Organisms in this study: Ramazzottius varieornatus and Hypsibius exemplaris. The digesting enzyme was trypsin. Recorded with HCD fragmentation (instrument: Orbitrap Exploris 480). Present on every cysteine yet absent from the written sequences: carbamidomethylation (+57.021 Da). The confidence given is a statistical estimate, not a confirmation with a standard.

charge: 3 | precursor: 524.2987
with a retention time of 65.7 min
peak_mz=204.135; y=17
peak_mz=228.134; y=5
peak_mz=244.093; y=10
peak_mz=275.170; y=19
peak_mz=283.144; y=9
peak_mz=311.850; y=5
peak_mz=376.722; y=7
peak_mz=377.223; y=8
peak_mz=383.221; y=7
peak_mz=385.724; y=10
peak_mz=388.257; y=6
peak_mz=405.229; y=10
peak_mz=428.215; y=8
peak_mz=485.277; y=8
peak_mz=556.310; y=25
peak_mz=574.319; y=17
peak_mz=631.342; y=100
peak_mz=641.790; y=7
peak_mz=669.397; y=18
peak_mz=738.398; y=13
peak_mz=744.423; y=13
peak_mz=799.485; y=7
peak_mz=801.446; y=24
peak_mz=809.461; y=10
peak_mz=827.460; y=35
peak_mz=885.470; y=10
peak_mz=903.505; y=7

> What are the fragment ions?
  204.135 y2 +GK
  275.170 y3 +A
  388.257 y4 +L
  574.319 y6 +GE
  631.342 y7 +G
  744.423 y8 +L
  801.446 y9 +G
  485.277 b4
  556.310 b5 +A
  669.397 b6 +L
  385.724 b7 2+ +T
  827.460 b8 +G
  885.470 y10-NH3
  376.722 b7-H2O 2+
  809.461 b8-H2O
  405.229 b8-H2O 2+
  228.134 int VQ
  244.093 int GGE
  428.215 int VQEA

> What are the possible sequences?
KVQEALTGLGGELAGK
Conf.: 99%
Lower-ranked matches: none

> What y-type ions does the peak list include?
y2, y3, y4, y6, y7, y8 and y9.

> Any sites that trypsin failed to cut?
Missed after K1; count 1.

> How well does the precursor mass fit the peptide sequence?
The expected m/z is 524.2982, making the error +1.0 ppm.